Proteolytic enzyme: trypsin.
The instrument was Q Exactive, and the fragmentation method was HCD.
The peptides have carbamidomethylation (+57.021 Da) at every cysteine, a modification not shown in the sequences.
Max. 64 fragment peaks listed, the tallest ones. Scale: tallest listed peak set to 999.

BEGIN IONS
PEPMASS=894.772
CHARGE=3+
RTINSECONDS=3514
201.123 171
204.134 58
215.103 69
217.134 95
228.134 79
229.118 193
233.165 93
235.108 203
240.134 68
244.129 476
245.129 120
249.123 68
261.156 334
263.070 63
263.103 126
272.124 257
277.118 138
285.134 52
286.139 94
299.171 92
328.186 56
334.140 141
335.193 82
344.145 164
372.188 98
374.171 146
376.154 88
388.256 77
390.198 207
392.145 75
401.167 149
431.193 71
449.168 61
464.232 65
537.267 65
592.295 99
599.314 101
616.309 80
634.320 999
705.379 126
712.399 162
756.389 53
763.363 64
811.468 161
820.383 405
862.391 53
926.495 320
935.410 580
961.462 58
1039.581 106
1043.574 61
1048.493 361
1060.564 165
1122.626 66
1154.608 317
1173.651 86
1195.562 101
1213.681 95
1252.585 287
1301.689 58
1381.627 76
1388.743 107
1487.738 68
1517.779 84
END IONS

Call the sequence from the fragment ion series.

Converting the precursor at m/z 894.772 (3+) to neutral mass gives 2681.294 Da.

The y ladder begins at 19.018 (water plus a proton) and is read from the C-terminus:
y2 204.134: +185.116 = a gap that may be G + K (this step gives no order)
y3 261.156: +57.022 = G
y4 390.198: +129.042 = E
y5 537.267: +147.069 = F
y6 634.320: +97.053 = P
y7 763.363: +129.043 = E
y8 820.383: +57.020 = G
y9 935.410: +115.027 = D
y10 1048.493: +113.083 = L/I
y11 1195.562: +147.069 = F
y12 1252.585: +57.023 = G
y13 1381.627: +129.042 = E
The whole peptide (MH+) lies 1300.67 above the last y ion, matching unidentified residues

b-ion series, N-terminus onward, starting at 1.007 (a proton):
b(n) 299.171: +298.164 = unidentified residues
b(n) 599.314: +300.143 = unidentified residues
b(n) 712.399: +113.085 = L/I
b(n) 811.468: +99.069 = V
b(n) 926.495: +115.027 = D
b(n) 1039.581: +113.086 = L/I
b(n) 1154.608: +115.027 = D
b(n) 1487.738: +333.130 = a gap that may be F + W, or M(+15.99) + W (this step gives no order)

Between the cleavages of b 1154.608 and y 1381.627, by the precursor mass: 147.07 = F

So far the sequence reads [298.164][300.143]LVDLDFEGFLDGEPFEG[185.116], with masses in place of the unread parts. Read L as L or I.

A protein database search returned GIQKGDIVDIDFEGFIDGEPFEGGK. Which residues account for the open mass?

GIQ accounts for the 298.164 gap (calc. 298.164).
KGD accounts for the 300.143 gap (calc. 300.143).
GK accounts for the 185.116 gap (calc. 185.116).
Peptide mass: 2681.286 Da (calculated).

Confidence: 99%
Peak annotations: int(DI-CO) (201.123), y2 (204.134), int(VD) (215.103), int(PF-CO) (217.134), int(DI) (229.118), int(DF-CO) (235.108), y3-NH3 (244.129), int(PF) (245.129), int(FE-CO) (249.123), y3 (261.156), int(DF) (263.103), int(FE) (277.118), int(GDI) (286.139), b3 (299.171), int(DIV) (328.186), int(FEG) (334.140), int(DID) (344.145), y4-H2O (372.188), int(EPF) (374.171), y4 (390.198), int(DFE) (392.145), int(GEPF) (431.193), int(DFEG) (449.168), y5 (537.267), b6 (599.314), y6-H2O (616.309), y6 (634.320), b7 (712.399), y7 (763.363), b8 (811.468), y8 (820.383), b9 (926.495), y9 (935.410), b10 (1039.581), y10 (1048.493), b11 (1154.608), y11 (1195.562), y12 (1252.585), y13 (1381.627), b14 (1487.738)